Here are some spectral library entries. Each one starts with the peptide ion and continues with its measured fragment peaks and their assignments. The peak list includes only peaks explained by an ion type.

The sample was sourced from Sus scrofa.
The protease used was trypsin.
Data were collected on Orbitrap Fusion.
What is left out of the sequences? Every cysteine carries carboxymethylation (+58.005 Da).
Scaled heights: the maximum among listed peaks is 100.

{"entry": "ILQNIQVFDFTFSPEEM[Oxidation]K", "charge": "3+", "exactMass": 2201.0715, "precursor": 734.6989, "mass": [199.181, 227.176, 277.120, 294.148, 325.148, 341.222, 355.236, 356.147, 356.194, 405.181, 452.249, 469.280, 554.371, 582.365, 585.293, 631.285, 649.290, 672.322, 710.426, 736.323, 792.473, 809.483, 819.395, 883.390, 920.436, 984.440, 1071.587, 1072.582, 1131.522, 1246.541], "height": [22, 11, 8, 32, 28, 10, 14, 12, 34, 12, 9, 29, 14, 28, 50, 10, 100, 47, 17, 68, 19, 22, 39, 43, 28, 26, 17, 20, 10, 17], "annotation": ["a2", "b2", "y2-NH3", "y2", "y5^2+", "int. IQV", "b3", "int. PEE", "int. LQN", "y3-H2O", "b4-NH3", "b4", "a5", "b5", "y5-CH4SO", "y5-H2O", "y5", "y6-CH4SO", "b6", "y6", "b7-NH3", "b7", "y7-CH4SO", "y7", "y8-CH4SO", "y8", "b9", "b9 13C", "y9", "y10"]}
Reliability: almost certain, 99%

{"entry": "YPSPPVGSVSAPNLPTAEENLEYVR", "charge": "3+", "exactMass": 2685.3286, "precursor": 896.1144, "mass": [171.113, 175.119, 181.098, 184.108, 185.092, 199.109, 212.103, 274.189, 325.188, 399.190, 437.255, 537.305, 566.298, 641.333, 651.823, 652.317, 660.831, 679.384, 717.372, 785.391, 793.425, 822.915, 823.418, 858.439, 866.444, 905.439, 922.466, 953.475, 971.489, 1024.514, 1042.528, 1051.511, 1122.551, 1205.580, 1223.599, 1235.622, 1236.622, 1253.626, 1302.635, 1320.651, 1348.689, 1349.679, 1366.704, 1433.736], "height": [6, 7, 3, 4, 3, 4, 28, 3, 8, 5, 11, 4, 9, 7, 3, 3, 30, 6, 3, 4, 13, 3, 5, 5, 4, 3, 19, 6, 7, 14, 41, 29, 21, 3, 18, 3, 4, 26, 14, 100, 5, 6, 19, 3], "annotation": ["int. PT-CO", "y1", "int. PT-H2O", "int. PN-CO", "int. PS", "int. PT", "int. PN", "y2", "int. PNL", "int. PTAE", "y3", "int. PPVGSV", "y4", "b6", "y11-H2O^2+", "y11-NH3^2+", "y11^2+", "y5", "y12^2+", "b8", "y6", "y14^2+", "y14^2+ 13C", "y15^2+", "b9-H2O", "y7-NH3", "y7", "b10-H2O", "b10", "b11-H2O", "b11", "y8", "y9", "y10-H2O", "y10", "b13-H2O", "b13-H2O 13C", "b13", "y11-H2O", "y11", "b14-H2O", "b14-NH3", "b14", "y12"]}
Reliability: almost certain, 98%

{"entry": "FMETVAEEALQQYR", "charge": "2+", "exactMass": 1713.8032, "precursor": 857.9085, "mass": [173.128, 175.119, 201.124, 251.122, 279.117, 338.184, 344.128, 362.139, 408.160, 466.244, 491.197, 509.211, 590.271, 594.301, 661.299, 707.389, 778.423, 907.467, 1036.510, 1089.544, 1090.527, 1107.547, 1206.614, 1307.669, 1418.704, 1436.705], "height": [3, 7, 3, 24, 17, 10, 5, 4, 7, 11, 17, 9, 7, 18, 4, 18, 23, 29, 43, 6, 5, 100, 29, 17, 4, 17], "annotation": ["int. TV-CO", "y1", "int. TV", "a2", "b2", "y2", "int. MET-H2O", "int. MET", "b3", "y3", "b4-H2O", "b4", "b5-H2O", "y4", "b6-H2O", "y5", "y6", "y7", "y8", "y9-H2O", "y9-NH3", "y9", "y10", "y11", "y12-H2O", "y12"]}
Reliability: almost certain, 99%